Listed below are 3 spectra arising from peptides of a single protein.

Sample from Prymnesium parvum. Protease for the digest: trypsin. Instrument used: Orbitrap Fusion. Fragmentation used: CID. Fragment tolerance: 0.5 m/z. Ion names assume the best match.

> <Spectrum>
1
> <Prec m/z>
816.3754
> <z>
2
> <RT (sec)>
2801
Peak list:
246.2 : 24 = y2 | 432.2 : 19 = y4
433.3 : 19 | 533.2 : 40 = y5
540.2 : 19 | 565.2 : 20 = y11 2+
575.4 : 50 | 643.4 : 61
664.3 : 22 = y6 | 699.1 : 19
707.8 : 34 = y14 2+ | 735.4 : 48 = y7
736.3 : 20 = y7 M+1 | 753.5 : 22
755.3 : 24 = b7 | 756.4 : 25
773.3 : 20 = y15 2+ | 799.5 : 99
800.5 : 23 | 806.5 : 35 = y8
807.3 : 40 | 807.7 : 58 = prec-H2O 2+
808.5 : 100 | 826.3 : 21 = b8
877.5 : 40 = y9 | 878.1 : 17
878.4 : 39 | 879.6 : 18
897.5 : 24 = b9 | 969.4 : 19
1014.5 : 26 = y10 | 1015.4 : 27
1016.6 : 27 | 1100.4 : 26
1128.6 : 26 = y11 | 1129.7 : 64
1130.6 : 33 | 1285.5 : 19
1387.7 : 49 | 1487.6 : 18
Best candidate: SMEGVNHAAAMTGEVK
Reliability: 99%

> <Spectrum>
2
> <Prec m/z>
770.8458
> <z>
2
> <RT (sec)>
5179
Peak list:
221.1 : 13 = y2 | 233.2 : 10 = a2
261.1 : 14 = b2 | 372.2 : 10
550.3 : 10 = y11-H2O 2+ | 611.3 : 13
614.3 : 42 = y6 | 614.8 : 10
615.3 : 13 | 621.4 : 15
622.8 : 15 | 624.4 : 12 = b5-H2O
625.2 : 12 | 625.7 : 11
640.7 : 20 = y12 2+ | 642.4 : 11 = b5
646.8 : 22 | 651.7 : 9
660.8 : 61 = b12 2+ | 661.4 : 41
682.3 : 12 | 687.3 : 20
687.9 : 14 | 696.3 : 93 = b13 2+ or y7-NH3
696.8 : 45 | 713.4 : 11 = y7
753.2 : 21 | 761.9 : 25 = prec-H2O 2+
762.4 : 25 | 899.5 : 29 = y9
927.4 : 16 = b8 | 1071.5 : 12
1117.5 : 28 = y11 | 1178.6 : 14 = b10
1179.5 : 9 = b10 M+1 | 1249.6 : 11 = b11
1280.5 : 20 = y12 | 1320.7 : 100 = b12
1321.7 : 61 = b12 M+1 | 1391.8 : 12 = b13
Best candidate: FLYSMEGVNHAAAM
Reliability: 99%

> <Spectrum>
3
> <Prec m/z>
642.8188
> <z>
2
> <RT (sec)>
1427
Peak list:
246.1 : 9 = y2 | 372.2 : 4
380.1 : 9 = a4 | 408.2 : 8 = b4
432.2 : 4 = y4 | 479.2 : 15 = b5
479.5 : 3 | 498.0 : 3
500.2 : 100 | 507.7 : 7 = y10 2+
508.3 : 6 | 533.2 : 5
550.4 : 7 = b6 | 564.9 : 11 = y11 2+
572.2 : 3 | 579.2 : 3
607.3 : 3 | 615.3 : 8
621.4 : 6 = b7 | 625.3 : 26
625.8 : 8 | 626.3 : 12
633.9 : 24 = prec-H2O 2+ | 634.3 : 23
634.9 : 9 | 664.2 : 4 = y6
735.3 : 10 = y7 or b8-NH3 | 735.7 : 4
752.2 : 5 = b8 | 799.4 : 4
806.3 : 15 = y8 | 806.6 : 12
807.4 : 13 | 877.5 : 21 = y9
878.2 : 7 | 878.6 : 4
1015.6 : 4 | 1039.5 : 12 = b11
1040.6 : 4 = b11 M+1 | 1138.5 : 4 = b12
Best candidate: GVNHAAAMTGEVK
Reliability: 99%

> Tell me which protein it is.
Ribulose bisphosphate carboxylase large chain (rbcL, Q9GFX2).

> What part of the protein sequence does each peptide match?
FLYSMEGVNHAAAM (193-206), SMEGVNHAAAMTGEVK (196-211), GVNHAAAMTGEVK (199-211).

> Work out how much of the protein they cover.
The covered part amounts to 19 of 459 residues (4%).